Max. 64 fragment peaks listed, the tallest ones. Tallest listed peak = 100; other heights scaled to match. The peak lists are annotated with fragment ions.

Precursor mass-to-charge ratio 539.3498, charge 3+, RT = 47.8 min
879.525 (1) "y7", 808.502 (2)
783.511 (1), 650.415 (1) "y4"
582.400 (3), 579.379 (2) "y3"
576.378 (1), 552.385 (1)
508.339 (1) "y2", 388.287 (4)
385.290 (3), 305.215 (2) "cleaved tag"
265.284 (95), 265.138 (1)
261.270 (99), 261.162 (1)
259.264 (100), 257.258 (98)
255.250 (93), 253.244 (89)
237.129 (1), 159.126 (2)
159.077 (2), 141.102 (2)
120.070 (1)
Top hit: [TMTpro]-K[TMTpro]TGAAAGK[TMTpro] [strong, 90%]
Modifications: a TMTpro tag on the N-terminus, a TMTpro tag on K1 and a TMTpro tag on K8
Molecular formula: C53[13C]21H129N13[15N]6O19
Precursor mass error: +2.3 ppm
Intensity explained: 1%
Cleavages seen: 4 of 7
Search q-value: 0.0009
Observed mass: 1615.028 Da
Residues the ladder does not order: T2-A4, G7-K8

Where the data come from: Sampled organism(s): Cricetulus griseus. Experimental condition: run type: fraction series; strain: CHO-K1 GS; material: cells; extract: tryptic peptides, high pH reversed-phase fraction; fraction: fraction 4. Protease for the digest: trypsin. Instrument: timsTOF Pro.